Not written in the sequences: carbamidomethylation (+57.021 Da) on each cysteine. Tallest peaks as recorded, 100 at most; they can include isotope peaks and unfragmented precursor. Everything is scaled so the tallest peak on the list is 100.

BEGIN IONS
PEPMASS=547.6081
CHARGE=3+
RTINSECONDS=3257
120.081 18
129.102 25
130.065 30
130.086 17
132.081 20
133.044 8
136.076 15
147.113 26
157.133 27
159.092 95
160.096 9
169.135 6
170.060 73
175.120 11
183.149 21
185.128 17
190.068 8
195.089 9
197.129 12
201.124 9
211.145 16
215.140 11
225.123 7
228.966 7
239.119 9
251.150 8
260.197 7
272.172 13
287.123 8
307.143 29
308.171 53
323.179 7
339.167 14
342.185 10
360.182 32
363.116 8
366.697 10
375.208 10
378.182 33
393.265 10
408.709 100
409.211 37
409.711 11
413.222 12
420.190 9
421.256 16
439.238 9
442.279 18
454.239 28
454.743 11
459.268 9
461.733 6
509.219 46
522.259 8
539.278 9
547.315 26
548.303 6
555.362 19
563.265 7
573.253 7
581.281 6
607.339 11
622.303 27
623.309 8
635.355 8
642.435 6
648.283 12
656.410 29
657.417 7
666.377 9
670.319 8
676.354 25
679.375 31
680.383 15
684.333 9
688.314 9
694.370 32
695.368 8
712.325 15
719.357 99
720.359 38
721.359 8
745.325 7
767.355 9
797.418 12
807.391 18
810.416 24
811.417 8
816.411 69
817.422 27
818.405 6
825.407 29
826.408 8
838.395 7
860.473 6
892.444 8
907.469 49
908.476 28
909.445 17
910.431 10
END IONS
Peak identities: y1 = 147.11, y2 = 307.14, y3 = 378.18, y4 = 509.22, y5 = 622.30, y6 = 719.36, y6++ = 360.18, y7 = 816.41, y7++ = 408.71, b3 = 308.17, b4 = 421.26, b5 = 607.34, b6 = 694.37, b7 = 825.41, b8++ = 461.73, y1-H2O = 129.10, y1-NH3 = 130.09, b6-H2O = 676.35, b7-H2O = 807.39, internal PL-CO = 183.15, internal GH = 195.09, internal PL = 211.15, internal HI = 251.15, internal PLM = 342.19, internal MAC = 363.12, internal PLMA = 413.22, internal MPPL = 439.24, internal PLMAC = 573.25, immonium C(cam) = 133.04, immonium W = 159.09, immonium W 13C = 160.10, y7++ 13C = 409.21, y7++ 13C2 = 409.71, y5 13C = 623.31, b6 13C = 695.37, y6 13C = 720.36, y6 13C2 = 721.36, y7 13C = 817.42, b7 13C = 826.41
Candidates:
1) IGHIWSMPPLMACK (prob. 0.99)
Modified residues: only the fixed ones; Elemental formula: C74H117N19O17S3; Monoisotopic mass: 1639.8037 Da; Mass error: -0.7 ppm; Share of listed intensity explained: 55%; Bond coverage: 11 of 13; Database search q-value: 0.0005; Measured neutral mass: 1639.802 Da; Residues the ladder does not order: I1-H3

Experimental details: Sample details: organism: Metallosphaera javensis and Candidatus Micrarchaeota ARM-1; material: whole cells; treatment: co-culture with symbiont ARM-1. Peptides were produced with trypsin as the protease. The fragmentation method was HCD, and the measurements were made on Orbitrap Exploris 480.